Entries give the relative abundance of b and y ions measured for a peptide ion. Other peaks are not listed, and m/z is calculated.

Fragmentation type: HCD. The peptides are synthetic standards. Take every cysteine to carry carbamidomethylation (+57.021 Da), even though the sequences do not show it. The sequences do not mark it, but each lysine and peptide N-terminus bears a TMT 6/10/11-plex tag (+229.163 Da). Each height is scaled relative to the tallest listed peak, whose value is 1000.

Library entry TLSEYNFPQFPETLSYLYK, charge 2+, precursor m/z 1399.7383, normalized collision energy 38
```
  937.483;1000 b6
  660.377;840 b4
  376.276;660 y1
  539.339;660 y2
  1084.551;570 b7
  331.218;490 b1
  823.440;460 b5
  444.302;420 b2
  652.423;400 y3
  531.334;380 b3
  1342.746;360 y9
  902.518;290 y5
  815.486;220 y4
  1116.650;110 y7
  1309.663;110 b9
  1015.603;100 y6
  1489.814;70 y10
  1714.925;70 y12
  1456.731;60 b10
  1181.604;30 b8
  1245.693;20 y8
  745.411;10 y10 2+
```

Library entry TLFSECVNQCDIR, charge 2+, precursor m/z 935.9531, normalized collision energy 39
```
  288.203;1000 y2
  331.218;320 b1
  175.119;270 y1
  444.302;230 b2
  807.445;160 b5
  967.476;160 b6
  591.370;140 b3
  1427.604;120 y11
  1064.461;90 y8
  1280.536;90 y10
  678.402;70 b4
  1066.544;60 b7
  904.431;50 y7
  1180.587;50 b8
  1193.504;50 y9
  403.230;30 y3
  563.261;30 y4
  691.319;30 y5
  805.362;30 y6
```

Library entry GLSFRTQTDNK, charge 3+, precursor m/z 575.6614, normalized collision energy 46
```
  487.308;1000 b3
  490.319;750 y2
  400.276;570 b2
  287.192;460 b1
  376.276;380 y1
  634.376;310 b4
  605.346;270 y3
  618.333;260 b9 2+
  706.393;250 y4
  935.500;120 y6
  395.742;100 b5 2+
  834.452;80 y5
  891.525;50 b6
  560.819;40 b8 2+
  663.354;30 y9 2+
  675.354;30 b10 2+
  1235.658;30 b9
  446.266;20 b6 2+
  510.295;20 b7 2+
  546.304;20 y7 2+
  619.838;20 y8 2+
  1349.701;20 b10
```

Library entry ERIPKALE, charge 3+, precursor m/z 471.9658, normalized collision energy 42
```
  258.161;1000 b2 2+
  786.492;607 y5
  148.060;411 y1
  541.858;393 b5 2+
  725.451;357 b4
  359.213;322 b1
  515.314;322 b2
  528.342;232 y7 2+
  261.145;214 y2
  689.440;179 y4
  450.292;143 y6 2+
  577.377;143 b6 2+
  899.576;89 y6
  363.229;54 b4 2+
```

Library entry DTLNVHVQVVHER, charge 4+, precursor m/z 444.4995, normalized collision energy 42
```
  446.245;1000 b2
  175.119;690 y1
  441.220;630 y3
  673.372;560 b4
  455.253;550 b6 2+
  345.197;490 b1
  772.440;420 b5
  304.162;400 y2
  559.329;310 b3
  221.114;300 y3 2+
  540.289;230 y4
  767.416;200 y6
  639.357;150 y5
  866.484;130 y7
  504.787;120 b7 2+
  568.817;70 b8 2+
  270.648;40 y4 2+
  502.275;40 y8 2+
  335.186;30 y8 3+
  433.746;30 y7 2+
  909.499;20 b6
  1003.543;20 y8
  320.182;10 y5 2+
```